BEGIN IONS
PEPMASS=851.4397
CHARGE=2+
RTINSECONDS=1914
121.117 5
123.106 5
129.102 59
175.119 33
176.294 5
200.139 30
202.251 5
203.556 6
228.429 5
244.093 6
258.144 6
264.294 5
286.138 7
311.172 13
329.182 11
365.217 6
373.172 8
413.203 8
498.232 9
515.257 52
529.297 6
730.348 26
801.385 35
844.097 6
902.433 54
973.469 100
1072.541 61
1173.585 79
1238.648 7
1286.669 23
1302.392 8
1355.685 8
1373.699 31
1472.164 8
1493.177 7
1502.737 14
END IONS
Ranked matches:
1) AKESLTVATASQPGADR: firm, 99%
PTMs: none
Chemical formula: C70H120N22O27
Calculated monoisotopic mass: 1700.8693 Da
Mass error: -2.6 ppm
Backbone bonds with an ion: 11 of 16
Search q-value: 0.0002
Precursor neutral mass: 1700.865 Da
Assigned peaks: 175.119 (y1), 200.139 (b2), 244.093 (internal GAD), 258.144 (internal KE), 311.172 (b3-H2O), 329.182 (b3), 498.232 (y5-NH3), 515.257 (y5), 529.297 (b5), 730.348 (y7), 801.385 (y8), 902.433 (y9), 973.469 (y10), 1072.541 (y11), 1173.585 (y12), 1286.669 (y13), 1355.685 (y14-H2O), 1373.699 (y14), 1502.737 (y15)

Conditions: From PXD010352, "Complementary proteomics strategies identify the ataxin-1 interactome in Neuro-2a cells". The analysed material came from Mus musculus. Sample conditions: strain: Neuro-2a; material: cell lysate pulldown; genotype: GFP-ataxin-1[85Q] expression; treatment: arsenite; dose: 300 uM; time: 1 h arsenite after 24 h transfection; extract: GFP-trap pulldown. The proteins had been digested by trypsin. The measurements were made on Q Exactive.